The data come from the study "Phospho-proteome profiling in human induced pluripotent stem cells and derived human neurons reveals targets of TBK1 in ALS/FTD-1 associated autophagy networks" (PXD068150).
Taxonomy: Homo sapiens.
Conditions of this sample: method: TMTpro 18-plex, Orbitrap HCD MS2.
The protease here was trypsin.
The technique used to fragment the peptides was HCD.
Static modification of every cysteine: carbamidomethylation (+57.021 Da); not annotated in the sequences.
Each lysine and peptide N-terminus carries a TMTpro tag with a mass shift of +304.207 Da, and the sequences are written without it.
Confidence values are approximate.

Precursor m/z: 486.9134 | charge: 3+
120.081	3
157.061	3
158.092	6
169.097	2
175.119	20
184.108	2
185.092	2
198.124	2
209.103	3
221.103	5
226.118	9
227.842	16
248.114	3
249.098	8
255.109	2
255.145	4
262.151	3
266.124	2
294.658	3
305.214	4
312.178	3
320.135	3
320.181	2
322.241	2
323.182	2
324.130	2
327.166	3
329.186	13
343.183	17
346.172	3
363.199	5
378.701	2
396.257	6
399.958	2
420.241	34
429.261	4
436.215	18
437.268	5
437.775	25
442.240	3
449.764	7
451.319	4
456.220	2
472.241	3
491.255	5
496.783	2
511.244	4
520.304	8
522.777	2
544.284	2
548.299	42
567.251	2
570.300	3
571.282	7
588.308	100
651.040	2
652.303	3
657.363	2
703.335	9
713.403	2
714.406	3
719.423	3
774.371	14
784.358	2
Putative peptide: DQHADPQTSR (almost certain, 99%)
Elemental formula: C53[13C]7H96N18[15N]2O22
Mass error: +0.0 ppm
Intensity explained: 67%
Protein match: RasGAP-activating-like protein 1 (RASAL1, O95294)
Position in protein: 488-497
Fragment ions: 175.119 [y1]; 262.151 [y2]; 363.199 [y3]; 491.255 [y4]; 588.308 [y5]; 294.658 [y5²⁺]; 703.335 [y6]; 774.371 [y7]; 456.220 [y8²⁺]; 420.241 [b1]; 548.299 [b2]; 343.183 [b3²⁺]; 378.701 [b4²⁺]; 436.215 [b5²⁺]; 158.092 [y1-NH3]; 346.172 [y3-NH3]; 570.300 [y5-H2O]; 571.282 [y5-NH3]; 511.244 [y9-H2O²⁺]; 520.304 [a2]; 657.363 [a3]; 198.124 [internal PQ-CO]; 209.103 [internal HA]; 226.118 [internal PQ]; 266.124 [internal QH]; 324.130 [internal HAD]; 327.166 [internal PQT]; 305.214 [whole tag]